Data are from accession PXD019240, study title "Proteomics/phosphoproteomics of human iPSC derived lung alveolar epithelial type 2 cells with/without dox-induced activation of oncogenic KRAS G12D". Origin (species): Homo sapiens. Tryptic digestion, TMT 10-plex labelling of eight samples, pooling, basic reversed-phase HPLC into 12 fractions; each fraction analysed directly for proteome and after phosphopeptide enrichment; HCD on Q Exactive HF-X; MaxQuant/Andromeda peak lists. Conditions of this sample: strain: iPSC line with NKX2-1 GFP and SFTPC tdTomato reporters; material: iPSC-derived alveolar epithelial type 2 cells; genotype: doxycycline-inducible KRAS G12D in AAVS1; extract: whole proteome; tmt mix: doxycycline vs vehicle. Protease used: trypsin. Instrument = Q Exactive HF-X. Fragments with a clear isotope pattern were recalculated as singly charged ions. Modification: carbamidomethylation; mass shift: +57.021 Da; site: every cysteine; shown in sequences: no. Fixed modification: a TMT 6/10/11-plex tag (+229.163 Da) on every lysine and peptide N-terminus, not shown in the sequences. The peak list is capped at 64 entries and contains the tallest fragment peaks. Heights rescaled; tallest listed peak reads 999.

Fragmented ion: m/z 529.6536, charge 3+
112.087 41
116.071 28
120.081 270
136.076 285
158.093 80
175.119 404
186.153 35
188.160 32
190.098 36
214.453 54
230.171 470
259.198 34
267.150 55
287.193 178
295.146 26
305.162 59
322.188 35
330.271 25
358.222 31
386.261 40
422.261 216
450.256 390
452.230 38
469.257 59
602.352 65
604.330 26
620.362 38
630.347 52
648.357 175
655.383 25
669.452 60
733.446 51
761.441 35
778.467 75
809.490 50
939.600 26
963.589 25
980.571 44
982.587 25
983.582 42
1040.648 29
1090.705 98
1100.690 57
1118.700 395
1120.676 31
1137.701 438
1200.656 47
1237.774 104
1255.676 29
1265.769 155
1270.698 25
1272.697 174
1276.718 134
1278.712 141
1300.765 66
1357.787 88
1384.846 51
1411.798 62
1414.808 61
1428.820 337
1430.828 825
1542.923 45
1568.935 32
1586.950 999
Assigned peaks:
1586.950,prec
230.171,cleaved tag
1137.701,y7
175.119,y1
1118.700,b6
450.256,b2
136.076,imm. Y
120.081,imm. F
422.261,a2
287.193,b1
648.357,b4
1265.769,b7
1237.774,a7
1090.705,a6
158.093,y1-NH3
1300.765,y8
669.452,int PTIK
469.257,y3
305.162,y2-NH3
1100.690,b6-H2O
267.150,int FF-CO
630.347,b4-H2O
733.446,a5
809.490,y4-NH3
112.087,imm. R-NH3
620.362,a4
452.230,y3-NH3
322.188,y2
761.441,b5
259.198,a1
1120.676,y7-NH3
1040.648,y6
939.600,y5
295.146,int FF
963.589,int PTIKFF
Leading candidate: GYPTIKFFR [very high, 99%]
Error: +0.2 ppm
Bonds covered: 8 of 8
Source protein: Protein disulfide-isomerase (P4HB, P07237)
Protein's organism: Homo sapiens
Measured neutral mass: 1585.939 Da
Order taken from the database: none